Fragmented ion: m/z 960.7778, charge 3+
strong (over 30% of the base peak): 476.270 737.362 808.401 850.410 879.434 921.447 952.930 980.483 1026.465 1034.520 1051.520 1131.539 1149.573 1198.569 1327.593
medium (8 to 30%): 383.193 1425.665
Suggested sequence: E[Carbamidomethyl]KLC[Carbamidomethyl]YVALDFEQEM[Oxidation]ATAASSSSLEK 0.40 / EK[Carbamidomethyl]LC[Carbamidomethyl]YVALDFEQEM[Oxidation]ATAASSSSLEK 0.30 / none of these 0.30
Localization is not certain.
Assigned peaks under the best match:
y9 879.434
y8 808.401
y10 980.483
y12 1198.569
y7 737.362
y11 1051.520
b8 1034.520
y13 1327.593
b6 850.410
b7 921.447
b9-H2O 1131.539
y4 476.270
b11 1425.665

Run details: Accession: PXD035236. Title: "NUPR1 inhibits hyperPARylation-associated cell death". Sampled organism(s): Homo sapiens. Recorded for this sample: strain: MiaPaCa-2; material: cell lysate immunoprecipitate; genotype: GFP-NUPR1 overexpression; treatment: control (complete DMEM); time: 24 h; extract: anti-GFP immunoprecipitation (GFP-Trap). Protein cleavage by trypsin. The instrument in this experiment was Q Exactive Plus; ions were fragmented by HCD.